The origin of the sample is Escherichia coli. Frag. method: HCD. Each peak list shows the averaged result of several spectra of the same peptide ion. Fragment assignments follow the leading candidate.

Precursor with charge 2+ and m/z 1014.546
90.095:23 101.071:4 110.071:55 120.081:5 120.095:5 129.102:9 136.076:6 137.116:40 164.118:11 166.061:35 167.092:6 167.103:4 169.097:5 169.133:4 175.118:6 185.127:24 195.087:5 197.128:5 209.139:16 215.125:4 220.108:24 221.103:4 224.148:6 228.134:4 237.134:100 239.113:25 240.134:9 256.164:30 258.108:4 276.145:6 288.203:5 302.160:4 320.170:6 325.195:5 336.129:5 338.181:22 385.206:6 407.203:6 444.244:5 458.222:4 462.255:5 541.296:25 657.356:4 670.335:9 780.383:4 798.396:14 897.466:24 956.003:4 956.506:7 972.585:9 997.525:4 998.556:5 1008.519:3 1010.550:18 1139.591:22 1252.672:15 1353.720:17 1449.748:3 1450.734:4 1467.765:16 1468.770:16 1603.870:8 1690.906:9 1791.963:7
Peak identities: y1 (185.127), y2 (256.164), y3 (385.206), y5 (541.296), y6 (670.335), y7 (798.396), y8 (897.466), y9 (1010.550), y10 (1139.591), y11 (1252.672), y12 (1353.720), y13 (1467.765), y14 (1603.870), y15 (1690.906), y16 (1791.963), b2 (237.134), b3 (338.181), y7-H2O (780.383), y13-H2O (1449.748), y13-NH3 (1450.734), y17-H2O 2+ (956.003), b3-H2O (320.170), b4-H2O (407.203), b6-H2O (657.356), a2 (209.139), int. HT-H2O (221.103), int. SK[+8.0142] (224.148), int. VQ (228.134), int. HT (239.113), int. QE (258.108), int. TSK[+8.0142] (325.195), int. NTLE (458.222), int. HTSK[+8.0142] (462.255), Q immonium (101.071), H immonium (110.071), y17-H2O 2+ isotope (956.506), y13 isotope (1468.770)
Assignment: VHTSK[+8.0142]NTLEIVQEGVEAR[+10.0083]
ID confidence: secure, 99%
Theoretical neutral mass: 2027.0766 Da
Explained intensity: 69%
Bond coverage: 15 of 17